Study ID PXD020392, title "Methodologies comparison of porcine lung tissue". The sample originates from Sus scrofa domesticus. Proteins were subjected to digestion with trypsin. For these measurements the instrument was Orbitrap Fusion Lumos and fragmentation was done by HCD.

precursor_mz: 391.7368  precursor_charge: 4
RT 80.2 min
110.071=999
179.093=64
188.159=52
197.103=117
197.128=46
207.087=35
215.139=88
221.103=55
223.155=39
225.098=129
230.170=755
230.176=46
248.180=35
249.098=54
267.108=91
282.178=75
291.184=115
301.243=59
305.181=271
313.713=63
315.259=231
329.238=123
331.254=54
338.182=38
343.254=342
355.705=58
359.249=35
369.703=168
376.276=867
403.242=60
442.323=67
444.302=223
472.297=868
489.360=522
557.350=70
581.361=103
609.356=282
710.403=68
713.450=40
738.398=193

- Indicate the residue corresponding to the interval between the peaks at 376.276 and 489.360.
  Observed 113.084, residue mass 113.084, matched to leucine or isoleucine (L/I).

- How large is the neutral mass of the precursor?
  M = (m/z − 1.00728) × 4 = 1562.918 Da.

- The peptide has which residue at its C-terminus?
  The residue is lysine (K).

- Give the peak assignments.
  imm(H) 110.071
b2 472.297
y1 376.276
tag ion 230.170
y2 489.360
b1 343.254
b3 609.356
b3²⁺ 305.181
a1 315.259
a2 444.302
b4 738.398
b4²⁺ 369.703
internal SH 225.098
internal SH-CO 197.103
a3 581.361
internal EH 267.108
a4 710.403
y3²⁺ 313.713
internal EH-H2O 249.098
y4 713.450
internal ISH 338.182
internal SH-H2O 207.087
y1-NH3 359.249

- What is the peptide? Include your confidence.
  (+229.16)-LEHEISHLK(+229.16)
Chance of being right: 0.99

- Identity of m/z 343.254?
  The ion observed at m/z 343.254 is b1. It represents the first residue (L), charge 1+.

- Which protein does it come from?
  Nucleoprotein TPR (TPR, A0A4X1TT55), residues 999 to 1007; it is shared, with other genes numbering 2.

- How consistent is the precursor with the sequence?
  The error is -0.3 ppm, given a calculated m/z of 391.7369.

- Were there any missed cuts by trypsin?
  None.